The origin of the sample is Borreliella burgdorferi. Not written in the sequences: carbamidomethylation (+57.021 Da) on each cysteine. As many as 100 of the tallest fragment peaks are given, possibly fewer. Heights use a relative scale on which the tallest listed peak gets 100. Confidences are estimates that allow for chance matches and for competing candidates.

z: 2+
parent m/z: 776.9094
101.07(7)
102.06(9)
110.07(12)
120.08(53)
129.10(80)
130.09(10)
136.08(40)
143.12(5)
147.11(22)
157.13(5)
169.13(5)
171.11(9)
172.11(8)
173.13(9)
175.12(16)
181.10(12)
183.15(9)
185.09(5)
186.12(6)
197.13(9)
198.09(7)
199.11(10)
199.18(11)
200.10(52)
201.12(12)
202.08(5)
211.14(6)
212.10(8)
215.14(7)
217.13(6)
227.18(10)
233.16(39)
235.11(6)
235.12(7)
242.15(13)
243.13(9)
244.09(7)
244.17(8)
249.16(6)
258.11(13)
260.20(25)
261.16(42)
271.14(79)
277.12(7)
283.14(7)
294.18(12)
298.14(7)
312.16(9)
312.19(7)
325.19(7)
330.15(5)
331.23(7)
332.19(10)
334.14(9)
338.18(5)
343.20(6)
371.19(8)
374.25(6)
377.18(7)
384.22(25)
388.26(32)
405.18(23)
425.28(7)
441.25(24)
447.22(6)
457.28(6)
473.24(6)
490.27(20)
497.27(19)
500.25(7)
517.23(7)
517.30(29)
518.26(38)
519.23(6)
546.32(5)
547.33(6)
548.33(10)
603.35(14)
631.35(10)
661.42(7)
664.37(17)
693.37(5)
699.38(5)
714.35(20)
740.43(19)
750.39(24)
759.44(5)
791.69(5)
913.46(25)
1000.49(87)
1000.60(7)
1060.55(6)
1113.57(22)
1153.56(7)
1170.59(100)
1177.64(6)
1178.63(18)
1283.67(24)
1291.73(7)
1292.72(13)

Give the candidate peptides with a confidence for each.
#1 [Acetyl]-GVALGISYGQNLYR, probability 0.99

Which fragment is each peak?
mz,ion
175.12,y1
338.18,y2
693.37,y5
750.39,y6
913.46,y7
1000.49,y8
1113.57,y9
1170.59,y10
1283.67,y11
199.11,b2
1153.56,y10-17
181.10,b2-18
171.11,a2
242.15,a3
101.07,imm. Q
136.08,imm. Y

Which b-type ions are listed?
b2.